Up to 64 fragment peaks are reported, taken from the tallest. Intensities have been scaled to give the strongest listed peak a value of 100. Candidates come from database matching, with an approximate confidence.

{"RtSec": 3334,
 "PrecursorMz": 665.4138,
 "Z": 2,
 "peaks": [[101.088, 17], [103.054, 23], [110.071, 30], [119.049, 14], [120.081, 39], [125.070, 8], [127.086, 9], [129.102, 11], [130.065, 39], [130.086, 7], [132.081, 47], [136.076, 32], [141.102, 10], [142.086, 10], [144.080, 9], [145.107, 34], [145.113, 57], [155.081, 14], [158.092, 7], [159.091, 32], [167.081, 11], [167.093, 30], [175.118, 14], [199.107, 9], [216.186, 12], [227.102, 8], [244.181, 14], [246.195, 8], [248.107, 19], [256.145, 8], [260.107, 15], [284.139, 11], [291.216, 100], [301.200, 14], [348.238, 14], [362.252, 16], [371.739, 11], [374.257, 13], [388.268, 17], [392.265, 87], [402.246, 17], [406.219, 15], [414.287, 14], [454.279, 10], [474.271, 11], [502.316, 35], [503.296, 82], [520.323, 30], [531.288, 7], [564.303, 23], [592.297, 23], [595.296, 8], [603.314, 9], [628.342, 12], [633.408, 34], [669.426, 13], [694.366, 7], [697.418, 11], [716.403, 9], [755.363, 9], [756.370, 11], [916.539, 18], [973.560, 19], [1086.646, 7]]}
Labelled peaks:
291.216	y1
392.265	y2
503.296	y3-NH3
502.316	y3-H2O
633.408	y4
159.091	W immonium
520.323	y3
973.560	y7
916.539	y6
414.287	b3
244.181	b1
669.426	a5
374.257	y2-H2O
216.186	a1
697.418	b5
1086.646	y8
Shortlist:
#1 [iTRAQ4plex]-VIGPWIQTK[iTRAQ4plex] (probable)
PTMs: an iTRAQ 4-plex tag on the N-terminus and an iTRAQ 4-plex tag on K9 | Formula: C58[13C]6H104N14[15N]2O14 | Calculated monoisotopic mass: 1328.8060 Da | Precursor mass error: +5.3 ppm | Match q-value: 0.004 | From protein: Alpha-actinin-1 (ACTN1, P12814) | Position in protein: 641-649 | Protein's organism: Homo sapiens | Termini: one end was not made by the enzyme

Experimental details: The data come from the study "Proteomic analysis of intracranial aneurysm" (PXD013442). The sample was obtained from Homo sapiens. Sample details: material: brain vessel tissue; groups in itraq mix: control and three intracranial aneurysm subgroups (pooled). Proteins were proteolysed with trypsin. Note that the data were acquired on LTQ Orbitrap with HCD fragmentation.